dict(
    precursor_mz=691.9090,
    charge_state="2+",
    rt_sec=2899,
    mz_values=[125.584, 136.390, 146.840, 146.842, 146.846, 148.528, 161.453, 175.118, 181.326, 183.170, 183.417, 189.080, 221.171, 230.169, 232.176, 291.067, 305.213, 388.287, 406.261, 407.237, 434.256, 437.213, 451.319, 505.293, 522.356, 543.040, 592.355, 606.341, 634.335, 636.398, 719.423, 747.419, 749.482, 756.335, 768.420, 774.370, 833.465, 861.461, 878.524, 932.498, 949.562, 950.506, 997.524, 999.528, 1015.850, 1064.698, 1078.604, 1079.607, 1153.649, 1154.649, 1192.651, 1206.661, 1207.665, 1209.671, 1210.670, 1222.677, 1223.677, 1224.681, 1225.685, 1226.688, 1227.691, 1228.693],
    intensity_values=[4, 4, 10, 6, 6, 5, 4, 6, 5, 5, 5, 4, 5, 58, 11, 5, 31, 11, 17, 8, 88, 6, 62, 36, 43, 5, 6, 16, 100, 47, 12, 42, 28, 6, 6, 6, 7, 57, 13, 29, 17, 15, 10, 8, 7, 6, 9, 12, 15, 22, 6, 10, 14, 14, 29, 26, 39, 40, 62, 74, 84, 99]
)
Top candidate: (+304.21)-EAELNAK(+304.21) 0.99
PTMs: a TMTpro tag on the N-terminus and a TMTpro tag on K7
Formula: C48[13C]14H105N11[15N]4O19
Theoretical neutral mass: 1381.8062 Da
Precursor error: -2.0 ppm
Share of listed intensity explained: 45%
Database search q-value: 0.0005
Protein: Nucleobindin-1 (NUCB1, Q02818)
Protein's organism: Homo sapiens
Order not shown by the fragments: none
Peak identities: {"y1 +K(+304.21)": 451.319, "y2 +A": 522.356, "y3 +N": 636.398, "y4 +L": 749.482, "y5 +E": 878.524, "y6 +A": 949.562, "b1 +(+304.21)-E": 434.256, "b2 +A": 505.293, "b3 +E": 634.335, "b4 +L": 747.419, "b5 +N": 861.461, "b6 +A": 932.498, "a1": 406.261, "a3": 606.341, "a4": 719.423, "a5": 833.465, "cleaved tag": 305.213}

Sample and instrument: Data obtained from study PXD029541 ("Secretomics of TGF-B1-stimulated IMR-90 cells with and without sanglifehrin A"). Taxon: Homo sapiens. The study asks whether the natural product sanglifehrin A, which targets the collagen chaperone cyclophilin B, reduces collagen secretion by activated myofibroblasts. The secreted proteins of TGF-beta1-stimulated IMR-90 lung fibroblasts, with and without sanglifehrin A, were profiled by TMT-labelled quantitative proteomics. Each run holds a fraction of one multiplexed pool. Sample conditions: strain: IMR-90; material: lung fibroblast culture supernatant (secretome); method: TMT multiplexed, Orbitrap Fusion Lumos; extract: tryptic peptides. Proteolysis: trypsin.